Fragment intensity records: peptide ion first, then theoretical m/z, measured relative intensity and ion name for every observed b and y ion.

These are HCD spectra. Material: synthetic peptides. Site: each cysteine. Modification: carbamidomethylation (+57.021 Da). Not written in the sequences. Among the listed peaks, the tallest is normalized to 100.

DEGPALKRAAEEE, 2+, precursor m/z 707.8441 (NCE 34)
148.0604 21 y1
245.0768 33 b2
277.1030 5 y2
302.0983 13 b3
399.1510 5 b4
406.1456 2 y3
434.2378 1 b8(2+)
470.1881 8 b5
473.2536 3 y8(2+)
505.2749 2 b10(2+)
508.7722 5 y9(2+)
557.2986 50 y10(2+)
569.7962 12 b11(2+)
583.2722 4 b6
585.8093 100 y11(2+)
634.3175 17 b12(2+)
650.3306 35 y12(2+)
704.3210 25 y6
832.4159 45 y7
867.4683 4 b8
945.5000 27 y8
1009.5425 3 b10
1016.5371 20 y9
1113.5898 15 y10
1138.5851 5 b11
1170.6113 15 y11

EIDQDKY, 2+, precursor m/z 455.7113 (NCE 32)
182.0812 100 y1
243.1339 7 b2
310.1761 67 y2
425.2031 58 y3
553.2617 21 y4
668.2886 94 y5
729.3414 11 b6

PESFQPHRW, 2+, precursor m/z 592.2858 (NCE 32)
205.0972 17 y1
227.1026 48 b2
314.1347 26 b3
361.1983 15 y2
461.2031 5 b4
479.2381 5 y7(2+)
490.2408 4 b8(2+)
498.2572 7 y3
543.7594 3 y8(2+)
589.2617 7 b5
595.3099 100 y4
723.3685 20 y5
870.4370 20 y6
957.4689 71 y7
979.4744 7 b8
1086.5116 34 y8

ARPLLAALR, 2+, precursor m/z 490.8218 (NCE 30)
175.1190 38 y1
228.1455 45 b2
288.2030 2 y2
311.7054 4 b6(2+)
347.2239 3 b7(2+)
359.2401 2 y3
377.2527 27 y7(2+)
430.2773 7 y4
438.2823 1 b4
455.3033 4 y8(2+)
543.3613 9 y5
551.3664 5 b5
622.4035 9 b6
656.4454 4 y6
693.4406 19 b7
753.4981 100 y7
806.5247 19 b8

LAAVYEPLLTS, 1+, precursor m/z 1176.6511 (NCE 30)
185.1284 11 b2
207.0975 6 y2
256.1656 37 b3
320.1816 11 y3
355.2340 24 b4
433.2657 2 y4
518.2973 15 b5
530.3184 100 y5
647.3399 19 b6
659.3610 6 y6
744.3926 8 b7
857.4767 12 b8
970.5608 4 b9

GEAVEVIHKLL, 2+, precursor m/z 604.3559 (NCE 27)
132.1019 4 y1
187.0713 55 b2
245.1860 22 y2
258.1085 100 b3
357.1768 31 b4
373.2809 27 y3
426.2711 10 y7(2+)
475.8053 27 y8(2+)
482.2665 20 b9(2+)
486.2195 16 b5
510.3398 37 y4
511.3239 51 y9(2+)
538.8086 95 b10(2+)
585.2878 19 b6
623.4239 35 y5
698.3719 17 b7
722.4923 38 y6
835.4308 19 b8
851.5349 89 y7
950.6033 26 y8
963.5258 43 b9
1021.6404 33 y9
1076.6099 5 b10

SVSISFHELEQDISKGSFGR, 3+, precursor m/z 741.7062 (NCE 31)
175.1190 11 y1
187.1077 53 b2
232.1404 3 y2
274.1397 36 b3
326.1823 9 y6(2+)
369.6983 16 y7(2+)
379.2088 4 y3
387.2238 3 b4
426.2403 16 y8(2+)
466.2408 9 y4
474.2558 3 b5
483.7538 7 y9(2+)
523.2623 69 y5
547.7831 11 y10(2+)
612.3044 5 y11(2+)
629.3091 1 b11(2+)
651.3573 28 y6
668.8464 16 y12(2+)
686.8226 5 b12(2+)
733.3677 31 y13(2+)
738.3893 64 y7
758.3832 7 b7
801.8972 76 y14(2+)
851.4734 20 y8
875.4314 39 y15(2+)
879.4388 3 b16(2+)
887.4258 8 b8
918.9474 89 y16(2+)
966.5003 18 y9
975.4894 20 y17(2+)
1000.5098 7 b9
1019.0054 100 y18(2+)
1094.5588 14 y10
1129.5524 8 b10
1223.6014 14 y11
1257.6110 3 b11
1336.6855 14 y12
1372.6379 16 b12
1465.7281 12 y13
1485.7220 4 b13

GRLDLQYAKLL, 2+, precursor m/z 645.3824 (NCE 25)
245.1860 9 y2
373.2809 7 y3
423.7271 5 b7(2+)
442.2408 6 b4
444.3181 2 y4
459.2456 4 b8(2+)
523.2931 8 b9(2+)
555.3250 2 b5
579.8351 100 b10(2+)
607.3813 2 y5
683.3835 10 b6
735.4399 1 y6
846.4468 15 b7
848.5240 3 y7
917.4839 55 b8
1045.5789 19 b9

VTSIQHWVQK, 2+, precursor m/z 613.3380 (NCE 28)
147.1128 33 y1
201.1234 40 b2
275.1714 26 y2
288.1554 9 b3
374.2398 19 y3
401.2395 5 b4
413.2219 5 y6(2+)
426.7218 2 b7(2+)
469.7640 15 y7(2+)
476.2560 2 b8(2+)
513.2800 95 y8(2+)
529.2980 5 b5
540.2853 4 b9(2+)
560.3191 31 y4
563.8038 100 y9(2+)
666.3569 14 b6
697.3780 43 y5
825.4366 37 y6
852.4363 19 b7
938.5207 14 y7
951.5047 25 b8
1025.5527 52 y8
1079.5632 17 b9
1126.6003 10 y9

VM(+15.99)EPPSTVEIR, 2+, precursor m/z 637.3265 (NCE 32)
175.1190 4 y1
247.1111 34 b2
288.2030 13 y2
376.1537 15 b3
401.2269 13 y7(2+)
417.2456 4 y3
449.7533 71 y8(2+)
516.3140 3 y4
617.3617 4 y5
704.3937 8 y6
801.4465 35 y7
898.4993 100 y8
1027.5419 44 y9